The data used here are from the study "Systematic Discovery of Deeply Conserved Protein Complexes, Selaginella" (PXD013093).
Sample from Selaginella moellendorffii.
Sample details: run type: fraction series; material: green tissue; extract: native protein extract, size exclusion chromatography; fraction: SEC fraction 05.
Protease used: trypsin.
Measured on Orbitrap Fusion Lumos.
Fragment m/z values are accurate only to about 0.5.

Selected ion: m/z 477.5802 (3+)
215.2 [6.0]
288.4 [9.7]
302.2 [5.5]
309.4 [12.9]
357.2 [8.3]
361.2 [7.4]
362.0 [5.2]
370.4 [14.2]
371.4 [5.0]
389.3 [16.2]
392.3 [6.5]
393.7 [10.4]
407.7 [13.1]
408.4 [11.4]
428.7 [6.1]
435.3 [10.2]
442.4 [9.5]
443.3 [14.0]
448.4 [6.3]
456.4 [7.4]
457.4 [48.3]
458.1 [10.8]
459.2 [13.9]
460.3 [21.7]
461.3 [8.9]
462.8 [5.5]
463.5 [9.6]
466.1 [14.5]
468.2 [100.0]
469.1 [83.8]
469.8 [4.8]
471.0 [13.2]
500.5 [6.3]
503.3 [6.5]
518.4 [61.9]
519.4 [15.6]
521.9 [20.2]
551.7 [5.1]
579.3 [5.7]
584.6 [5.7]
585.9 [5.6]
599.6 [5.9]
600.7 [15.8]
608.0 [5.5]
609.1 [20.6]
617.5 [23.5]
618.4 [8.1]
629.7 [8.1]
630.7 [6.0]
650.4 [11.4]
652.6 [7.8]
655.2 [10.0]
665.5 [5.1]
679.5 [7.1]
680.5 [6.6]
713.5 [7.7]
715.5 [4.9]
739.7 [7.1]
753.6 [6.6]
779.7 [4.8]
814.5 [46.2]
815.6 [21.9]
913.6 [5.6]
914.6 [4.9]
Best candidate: VAHYEDVVETLR
Estimated probability: 99%
Modified residues: none
Molecular formula: C63H99N17O21
Mass error: -1.0 ppm
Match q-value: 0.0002
Taxon: Selaginella moellendorffii
Residues the ladder does not order: V1-D6, L11-R12
Marked peaks: 288.4 y2, 309.4 y5^2, 389.3 y3, 443.3 a4, 457.4 b8^2, 500.5 y4-H2O, 518.4 y4, 519.4 y4 M+1, 521.9 b9^2, 617.5 y5, 618.4 y5 M+1, 715.5 b6, 814.5 b7, 815.6 b7 M+1, 913.6 b8